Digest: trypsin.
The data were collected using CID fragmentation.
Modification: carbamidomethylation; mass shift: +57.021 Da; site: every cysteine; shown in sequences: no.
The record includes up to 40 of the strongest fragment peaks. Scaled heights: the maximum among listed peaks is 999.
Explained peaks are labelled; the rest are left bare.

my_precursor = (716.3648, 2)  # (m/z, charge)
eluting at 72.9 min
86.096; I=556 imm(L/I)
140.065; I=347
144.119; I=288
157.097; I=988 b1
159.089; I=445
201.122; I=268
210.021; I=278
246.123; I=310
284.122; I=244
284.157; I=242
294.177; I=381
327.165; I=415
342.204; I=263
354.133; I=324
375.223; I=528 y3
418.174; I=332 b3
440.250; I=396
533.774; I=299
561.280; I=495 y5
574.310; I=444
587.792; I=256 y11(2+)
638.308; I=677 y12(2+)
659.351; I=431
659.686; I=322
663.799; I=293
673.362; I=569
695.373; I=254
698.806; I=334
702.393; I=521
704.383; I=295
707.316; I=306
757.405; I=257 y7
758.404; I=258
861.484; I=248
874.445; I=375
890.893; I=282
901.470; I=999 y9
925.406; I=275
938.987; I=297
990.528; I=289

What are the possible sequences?
(carb)-LTCIGSPVADEVK (0.85); else other (0.15)

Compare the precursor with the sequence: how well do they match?
By calculation the m/z is 716.3610, which means an error of +5.2 ppm.

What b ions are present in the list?
b1 and b3.

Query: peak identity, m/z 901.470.
At m/z 901.470 the ion is y9, which denotes the last 9 residues (GSPVADEVK), charge 1+.

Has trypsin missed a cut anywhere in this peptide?
No missed sites.